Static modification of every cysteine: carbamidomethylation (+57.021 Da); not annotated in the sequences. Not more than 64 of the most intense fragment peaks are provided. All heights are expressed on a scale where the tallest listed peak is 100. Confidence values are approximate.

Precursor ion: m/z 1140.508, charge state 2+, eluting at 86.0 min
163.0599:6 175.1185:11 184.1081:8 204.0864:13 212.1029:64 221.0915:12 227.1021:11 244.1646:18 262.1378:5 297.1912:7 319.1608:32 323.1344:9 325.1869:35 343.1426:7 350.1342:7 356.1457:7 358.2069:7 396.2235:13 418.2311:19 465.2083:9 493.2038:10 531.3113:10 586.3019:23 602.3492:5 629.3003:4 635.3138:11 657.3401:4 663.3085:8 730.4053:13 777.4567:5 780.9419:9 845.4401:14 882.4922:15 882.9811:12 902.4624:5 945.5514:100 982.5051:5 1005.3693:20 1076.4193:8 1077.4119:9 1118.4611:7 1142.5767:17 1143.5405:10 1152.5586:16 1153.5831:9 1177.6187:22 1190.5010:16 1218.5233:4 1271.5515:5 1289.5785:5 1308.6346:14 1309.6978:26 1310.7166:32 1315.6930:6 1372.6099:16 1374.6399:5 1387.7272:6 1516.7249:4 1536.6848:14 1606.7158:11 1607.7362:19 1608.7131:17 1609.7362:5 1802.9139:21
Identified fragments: 262.14 y2; 319.16 y3; 418.23 y4; 531.31 y5; 602.35 y6; 730.41 y7; 845.44 y8; 982.51 y9; 1271.55 y11; 1372.61 y12; 1606.72 y14; 221.09 b2; 350.13 b3
Top candidate: YGEPNIAYTECHDQALVGDK, probability 0.90
Formula: C98H146N26O35S | Share of listed intensity explained: 17% | Bonds covered: 13 of 19 | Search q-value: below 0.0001

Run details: The origin of the sample is Schistosoma mansoni. Sample details: material: male posterior third (back end); time: adult, 45 days after mouse infection; sex: male. The protease here was trypsin.